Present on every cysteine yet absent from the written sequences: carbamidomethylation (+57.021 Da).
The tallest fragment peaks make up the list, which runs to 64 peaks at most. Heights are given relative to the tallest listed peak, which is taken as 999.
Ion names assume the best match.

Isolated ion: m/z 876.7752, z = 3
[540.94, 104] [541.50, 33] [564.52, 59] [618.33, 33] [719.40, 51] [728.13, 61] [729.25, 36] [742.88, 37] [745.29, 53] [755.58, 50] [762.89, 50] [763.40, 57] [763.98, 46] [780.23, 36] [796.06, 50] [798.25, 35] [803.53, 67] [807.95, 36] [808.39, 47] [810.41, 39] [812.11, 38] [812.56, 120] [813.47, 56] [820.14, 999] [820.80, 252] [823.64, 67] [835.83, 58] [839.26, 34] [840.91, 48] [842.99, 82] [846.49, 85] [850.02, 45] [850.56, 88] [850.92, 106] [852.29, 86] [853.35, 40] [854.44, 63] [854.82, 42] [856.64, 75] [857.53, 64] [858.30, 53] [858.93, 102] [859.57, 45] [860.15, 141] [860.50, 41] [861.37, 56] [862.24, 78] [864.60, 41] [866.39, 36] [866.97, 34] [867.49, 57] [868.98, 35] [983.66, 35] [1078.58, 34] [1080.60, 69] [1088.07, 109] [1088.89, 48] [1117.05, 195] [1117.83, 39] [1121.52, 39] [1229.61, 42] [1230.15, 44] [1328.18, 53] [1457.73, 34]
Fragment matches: 1080.60 is y10; 540.94 is y10++; 846.49 is y16++; 1088.07 is y21++; 1117.05 is y22++; 820.14 is y24+++; 823.64 is b17++; 763.40 is b8-H2O
Best candidate: GNPQGPTEVGPKDLSAPVEGSHLEGR
ID confidence: fairly high, 90%
Mass error: +3.7 ppm; Explained intensity: 35%; Bonds covered: 6 of 25; Observed mass: 2627.304 Da; Stretches of unproven order: G1-N2, P3-Q4, P6-G10, P11-A16, V18-R26

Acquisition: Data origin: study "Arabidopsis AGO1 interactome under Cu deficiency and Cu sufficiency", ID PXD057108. The sample material stems from Arabidopsis thaliana. The sample: strain: Col-0; material: seedlings; time: 12 days growth; extract: Strep-Tactin affinity purification of TST-AGO1 complexes. Proteolytic enzyme: trypsin. Instrument: Orbitrap Fusion, CID. The fragment scans are low resolution (about ±0.5 m/z).